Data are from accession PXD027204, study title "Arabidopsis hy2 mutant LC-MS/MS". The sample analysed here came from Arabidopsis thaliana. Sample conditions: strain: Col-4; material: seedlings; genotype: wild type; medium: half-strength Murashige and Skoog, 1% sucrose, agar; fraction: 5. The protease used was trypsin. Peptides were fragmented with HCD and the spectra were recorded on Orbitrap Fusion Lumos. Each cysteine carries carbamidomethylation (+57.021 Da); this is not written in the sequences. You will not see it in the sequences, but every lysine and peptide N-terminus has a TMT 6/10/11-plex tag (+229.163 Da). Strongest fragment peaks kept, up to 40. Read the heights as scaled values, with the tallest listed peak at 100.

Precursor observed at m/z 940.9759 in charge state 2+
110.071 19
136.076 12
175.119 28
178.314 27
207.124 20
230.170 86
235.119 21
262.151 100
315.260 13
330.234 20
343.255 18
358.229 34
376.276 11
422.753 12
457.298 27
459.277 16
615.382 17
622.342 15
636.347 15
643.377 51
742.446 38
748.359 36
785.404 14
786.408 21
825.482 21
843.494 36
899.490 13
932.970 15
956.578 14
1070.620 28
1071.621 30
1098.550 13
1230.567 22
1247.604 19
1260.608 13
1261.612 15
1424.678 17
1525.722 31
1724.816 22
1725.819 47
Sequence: QTYYLSMEYLQGR [99%]
Molecular formula: C82[13C]4H130N19[15N]O25S
Mass error: +1.7 ppm
Share of listed intensity explained: 28%
Bonds covered: 6 of 12
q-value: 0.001
Residues the ladder does not order: L5-E8, Y9-G12
Fragment matches: 136.076: Y immonium; 175.119: y1; 230.170: tag ion; 330.234: a1; 358.229: b1; 459.277: b2; 622.342: b3; 636.347: y5; 748.359: y6-NH3; 785.404: b4; 1098.550: b7-H2O